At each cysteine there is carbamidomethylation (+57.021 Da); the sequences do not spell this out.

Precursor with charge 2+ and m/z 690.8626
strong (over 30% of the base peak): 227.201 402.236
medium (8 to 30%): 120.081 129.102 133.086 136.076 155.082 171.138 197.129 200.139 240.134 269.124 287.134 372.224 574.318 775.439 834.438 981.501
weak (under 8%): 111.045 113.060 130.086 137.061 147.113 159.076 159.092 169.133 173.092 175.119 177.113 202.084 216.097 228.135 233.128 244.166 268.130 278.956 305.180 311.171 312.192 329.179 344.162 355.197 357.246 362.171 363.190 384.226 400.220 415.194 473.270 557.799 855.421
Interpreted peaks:
y4: 402.24
y8: 834.44
b3: 287.13
y1-H2O: 129.10
b3-H2O: 269.12
imm(Y): 136.08
internal-NI-CO: 200.14
y9: 981.50
imm(F): 120.08
a4: 372.22
y6: 574.32
b2-H2O: 155.08
y5: 473.27
y1: 147.11
internal-PYT-H2O: 344.16
b4: 400.22
y4-H2O: 384.23
internal-PYT: 362.17
internal-NI: 228.14
b2: 173.09
internal-TNI: 329.18
y1-NH3: 130.09
internal-TN: 216.10
y3: 305.18
internal-TNI-H2O: 311.17
internal-GT: 159.08
Putative peptide: ATNIFPYTAPGTK - confident
Theoretical neutral mass: 1379.7085 Da; Intensity explained: 54%; Precursor neutral mass: 1379.711 Da; Order not fixed by the main ion series: A1-T2, P6-Y7, G11-T12

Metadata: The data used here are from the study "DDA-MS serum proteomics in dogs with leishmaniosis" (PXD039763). This sample is of Canis lupus familiaris origin. Pooled serum digested with trypsin, optionally ProteoMiner-enriched or SCX-fractionated (100, 200, 400 mM NH4HCO3); iRT peptides added; nanoLC 120 min gradient, Q Exactive Plus DDA Top10. The sample: material: serum; extract: SCX elution 100 mM NH4HCO3. Digestion: trypsin.